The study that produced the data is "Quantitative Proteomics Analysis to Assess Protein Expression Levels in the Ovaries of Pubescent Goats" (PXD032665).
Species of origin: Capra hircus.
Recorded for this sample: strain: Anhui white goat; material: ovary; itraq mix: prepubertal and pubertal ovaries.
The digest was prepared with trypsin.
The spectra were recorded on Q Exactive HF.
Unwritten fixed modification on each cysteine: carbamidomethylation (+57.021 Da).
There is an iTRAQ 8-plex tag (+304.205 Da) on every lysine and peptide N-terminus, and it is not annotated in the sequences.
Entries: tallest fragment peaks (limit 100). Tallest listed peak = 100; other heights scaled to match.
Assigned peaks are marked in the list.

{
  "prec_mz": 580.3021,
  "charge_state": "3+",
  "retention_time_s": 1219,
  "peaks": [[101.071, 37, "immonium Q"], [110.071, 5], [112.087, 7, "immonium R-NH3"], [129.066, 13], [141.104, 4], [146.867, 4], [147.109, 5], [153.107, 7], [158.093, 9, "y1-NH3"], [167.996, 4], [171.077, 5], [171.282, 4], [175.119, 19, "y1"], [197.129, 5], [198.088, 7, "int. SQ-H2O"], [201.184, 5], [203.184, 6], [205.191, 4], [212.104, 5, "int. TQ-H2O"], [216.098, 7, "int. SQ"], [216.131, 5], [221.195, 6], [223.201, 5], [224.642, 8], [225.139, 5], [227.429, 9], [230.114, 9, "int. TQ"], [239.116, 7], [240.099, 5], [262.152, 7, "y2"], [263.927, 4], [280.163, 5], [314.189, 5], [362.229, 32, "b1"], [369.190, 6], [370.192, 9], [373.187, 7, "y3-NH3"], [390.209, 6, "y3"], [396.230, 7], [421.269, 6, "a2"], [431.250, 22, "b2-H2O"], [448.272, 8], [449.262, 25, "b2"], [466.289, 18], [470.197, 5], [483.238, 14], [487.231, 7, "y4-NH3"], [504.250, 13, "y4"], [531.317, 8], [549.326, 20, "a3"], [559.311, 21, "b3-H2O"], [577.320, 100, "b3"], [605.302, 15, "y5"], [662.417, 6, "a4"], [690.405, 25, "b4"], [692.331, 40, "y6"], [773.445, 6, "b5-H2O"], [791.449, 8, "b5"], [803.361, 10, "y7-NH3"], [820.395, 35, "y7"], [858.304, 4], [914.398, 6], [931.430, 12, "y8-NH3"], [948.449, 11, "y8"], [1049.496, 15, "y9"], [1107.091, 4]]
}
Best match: GSQITQQSTNQSR [99%]
Modifications: only the fixed ones; Elemental formula: C62[13C]7H119N24[15N]O27; Monoisotopic mass: 1737.8912 Da; Precursor error: -3.9 ppm; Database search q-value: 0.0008; Precursor neutral mass: 1737.884 Da